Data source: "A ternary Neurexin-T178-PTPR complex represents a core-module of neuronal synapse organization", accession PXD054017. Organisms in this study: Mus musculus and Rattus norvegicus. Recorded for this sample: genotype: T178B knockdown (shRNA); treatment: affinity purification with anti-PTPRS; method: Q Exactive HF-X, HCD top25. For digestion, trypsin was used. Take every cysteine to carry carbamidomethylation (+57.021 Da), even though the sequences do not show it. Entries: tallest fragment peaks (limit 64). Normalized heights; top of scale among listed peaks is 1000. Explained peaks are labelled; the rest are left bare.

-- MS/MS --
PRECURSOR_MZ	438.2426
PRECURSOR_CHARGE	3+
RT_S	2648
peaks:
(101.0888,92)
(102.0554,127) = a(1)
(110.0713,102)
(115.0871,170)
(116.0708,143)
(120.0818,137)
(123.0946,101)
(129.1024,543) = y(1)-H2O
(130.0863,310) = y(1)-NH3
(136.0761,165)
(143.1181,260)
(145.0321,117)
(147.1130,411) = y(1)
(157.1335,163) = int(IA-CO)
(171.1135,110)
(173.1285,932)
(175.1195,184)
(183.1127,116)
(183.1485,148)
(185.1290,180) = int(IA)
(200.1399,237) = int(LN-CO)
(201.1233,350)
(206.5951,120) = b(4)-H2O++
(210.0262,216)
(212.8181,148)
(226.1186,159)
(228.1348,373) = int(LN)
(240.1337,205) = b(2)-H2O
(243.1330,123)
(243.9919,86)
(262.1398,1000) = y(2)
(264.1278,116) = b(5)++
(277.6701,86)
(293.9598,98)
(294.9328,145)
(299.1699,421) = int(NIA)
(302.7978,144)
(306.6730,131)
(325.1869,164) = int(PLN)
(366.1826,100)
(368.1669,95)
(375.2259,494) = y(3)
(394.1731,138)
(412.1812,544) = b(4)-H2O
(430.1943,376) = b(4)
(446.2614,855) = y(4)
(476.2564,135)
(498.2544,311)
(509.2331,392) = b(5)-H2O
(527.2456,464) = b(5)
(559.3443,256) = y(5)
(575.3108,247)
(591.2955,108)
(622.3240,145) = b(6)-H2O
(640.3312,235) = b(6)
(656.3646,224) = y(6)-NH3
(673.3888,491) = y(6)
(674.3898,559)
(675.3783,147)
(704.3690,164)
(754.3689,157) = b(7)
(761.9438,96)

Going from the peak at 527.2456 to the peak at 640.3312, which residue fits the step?
The residue matching the gap of 113.0856 is leucine or isoleucine (L/I), residue mass 113.0841.

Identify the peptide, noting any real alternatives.
EKGDPLNIAIDK (99%)

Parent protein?
Catenin alpha-2 (Ctnna2, Q61301, Mus musculus), residues 357 to 368; it is shared, with other genes numbering 1.